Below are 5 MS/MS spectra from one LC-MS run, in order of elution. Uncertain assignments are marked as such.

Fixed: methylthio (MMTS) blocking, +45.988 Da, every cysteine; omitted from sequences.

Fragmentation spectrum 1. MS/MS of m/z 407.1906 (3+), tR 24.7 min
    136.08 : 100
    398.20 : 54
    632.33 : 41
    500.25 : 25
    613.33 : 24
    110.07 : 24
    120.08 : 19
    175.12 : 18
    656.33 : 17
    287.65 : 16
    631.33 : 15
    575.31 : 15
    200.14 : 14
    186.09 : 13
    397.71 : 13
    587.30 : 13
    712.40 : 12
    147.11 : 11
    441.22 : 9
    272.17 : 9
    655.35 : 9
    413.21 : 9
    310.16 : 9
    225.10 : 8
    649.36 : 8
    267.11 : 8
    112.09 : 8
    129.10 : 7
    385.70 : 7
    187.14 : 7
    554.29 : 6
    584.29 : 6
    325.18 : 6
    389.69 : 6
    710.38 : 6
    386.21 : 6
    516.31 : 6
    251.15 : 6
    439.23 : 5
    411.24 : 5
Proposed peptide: MTSEASLSHEK (confidence 70%); alternatively anything else (confidence 30%)
Measured neutral mass: 1218.550 Da
Fragment matches: y4 at 500.25, y5 at 613.33, imm. H at 110.07, y1 at 147.11, y3 at 413.21, y1-H2O at 129.10, y7^2+ at 386.21

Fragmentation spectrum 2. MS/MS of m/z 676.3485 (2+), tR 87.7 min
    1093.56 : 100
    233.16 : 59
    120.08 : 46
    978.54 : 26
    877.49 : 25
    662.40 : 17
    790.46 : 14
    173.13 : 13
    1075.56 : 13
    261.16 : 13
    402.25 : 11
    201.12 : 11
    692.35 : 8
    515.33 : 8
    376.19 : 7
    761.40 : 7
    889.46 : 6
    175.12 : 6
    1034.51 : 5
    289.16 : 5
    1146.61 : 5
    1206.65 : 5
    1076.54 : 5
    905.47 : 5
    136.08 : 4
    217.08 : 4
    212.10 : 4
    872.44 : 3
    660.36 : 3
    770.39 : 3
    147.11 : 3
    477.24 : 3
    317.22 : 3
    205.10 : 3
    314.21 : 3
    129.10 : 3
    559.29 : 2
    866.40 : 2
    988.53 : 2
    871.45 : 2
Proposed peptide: GFIENVTSELSR (confidence 70%); alternatively anything else (confidence 30%)
Measured neutral mass: 1350.682 Da
Fragment matches: imm. F at 120.08, y6 at 692.35, y1 at 175.12, y9 at 1034.51, y8 at 905.47, b2 at 205.10

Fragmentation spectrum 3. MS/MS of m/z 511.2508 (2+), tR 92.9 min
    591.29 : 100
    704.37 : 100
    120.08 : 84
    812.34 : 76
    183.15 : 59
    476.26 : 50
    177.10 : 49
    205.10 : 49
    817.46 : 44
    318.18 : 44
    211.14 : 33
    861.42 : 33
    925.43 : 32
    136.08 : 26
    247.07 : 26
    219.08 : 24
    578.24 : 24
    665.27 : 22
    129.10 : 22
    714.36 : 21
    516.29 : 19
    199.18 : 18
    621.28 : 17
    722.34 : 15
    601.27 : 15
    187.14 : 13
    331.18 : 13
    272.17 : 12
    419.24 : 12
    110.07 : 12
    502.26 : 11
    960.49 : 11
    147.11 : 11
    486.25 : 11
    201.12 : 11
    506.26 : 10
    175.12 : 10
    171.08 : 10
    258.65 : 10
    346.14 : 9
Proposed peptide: unknown
Measured neutral mass: 1020.487 Da

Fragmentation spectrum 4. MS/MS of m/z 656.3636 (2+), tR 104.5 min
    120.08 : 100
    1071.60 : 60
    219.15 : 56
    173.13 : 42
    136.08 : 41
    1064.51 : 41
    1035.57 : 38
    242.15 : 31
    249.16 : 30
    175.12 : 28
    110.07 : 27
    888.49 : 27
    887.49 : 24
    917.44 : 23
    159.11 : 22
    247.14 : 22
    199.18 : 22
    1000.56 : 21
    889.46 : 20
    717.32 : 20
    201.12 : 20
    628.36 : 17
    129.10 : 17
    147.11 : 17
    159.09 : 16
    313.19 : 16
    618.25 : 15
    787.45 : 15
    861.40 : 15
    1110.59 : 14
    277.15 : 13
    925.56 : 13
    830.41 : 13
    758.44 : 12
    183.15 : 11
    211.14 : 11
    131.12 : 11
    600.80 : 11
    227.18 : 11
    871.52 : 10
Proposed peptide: YIFTMLSPLAR (confidence 70%); alternatively anything else (confidence 30%)
Measured neutral mass: 1310.713 Da
Fragment matches: imm. F at 120.08, imm. Y at 136.08, y9 at 1035.57, a2 at 249.16, y1 at 175.12, y8 at 888.49, y7 at 787.45, b2 at 277.15
Likely interfering peptide: IQAIELEDLLR, charge 2, m/z 656.88; its peaks: b2 at 242.15, b3 at 313.19, y6 at 758.44, y7 at 887.49, y8 at 1000.56, y9 at 1071.60

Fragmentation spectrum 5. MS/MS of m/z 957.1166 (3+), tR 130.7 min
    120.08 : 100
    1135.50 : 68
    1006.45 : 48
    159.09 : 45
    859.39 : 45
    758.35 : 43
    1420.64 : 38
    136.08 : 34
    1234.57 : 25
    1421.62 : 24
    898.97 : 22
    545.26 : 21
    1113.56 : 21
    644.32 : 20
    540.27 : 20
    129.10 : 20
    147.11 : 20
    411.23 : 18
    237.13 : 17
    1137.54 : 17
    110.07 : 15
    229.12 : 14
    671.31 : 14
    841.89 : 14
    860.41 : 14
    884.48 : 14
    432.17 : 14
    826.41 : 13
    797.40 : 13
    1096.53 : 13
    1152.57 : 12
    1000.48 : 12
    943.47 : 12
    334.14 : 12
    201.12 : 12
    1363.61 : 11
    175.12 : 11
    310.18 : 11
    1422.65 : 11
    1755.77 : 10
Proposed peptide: GMWGLVNNAGISTFGEVEFTSMETYK with an M+1 precursor (confidence 90%)
Calculated mass: 2867.3146 Da
Measured neutral mass: 2868.328 Da (M+1 peak)
Residues whose order the peaks leave open: G1-G4, N7-G10, S12-F14
Fragment matches: imm. F at 120.08, y9 at 1135.50, y8 at 1006.45, imm. W at 159.09, y7 at 859.39, y6 at 758.35, y12 at 1420.64, imm. Y at 136.08, y10 at 1234.57, b5 at 545.26, b11 at 1113.56, b6 at 644.32, y4 at 540.27, y1-H2O at 129.10, y1 at 147.11, y3 at 411.23, int EV at 229.12, y5 at 671.31, b4 at 432.17, b11-NH3 at 1096.53, b10 at 1000.48, int FGE at 334.14, int IS at 201.12, y11 at 1363.61, y2 at 310.18, y15 at 1755.77

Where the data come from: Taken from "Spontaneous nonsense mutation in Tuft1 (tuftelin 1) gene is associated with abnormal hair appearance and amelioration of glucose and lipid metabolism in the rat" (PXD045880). Sample from Rattus norvegicus. Liver powder solubilised in 1% SDS, reduced with TCEP, alkylated with MMTS, SP4 cleanup, Lys-C/trypsin digestion, C18 desalting; 50 cm C18 nanoLC, 120 min gradient, Orbitrap Exploris 480 DDA with FAIMS (-40/-60 V). Recorded for this sample: strain: BXH6 recombinant inbred; material: liver; genotype: wild type. Protease for the digest: trypsin. Recorded with HCD fragmentation (instrument: Orbitrap Exploris 480).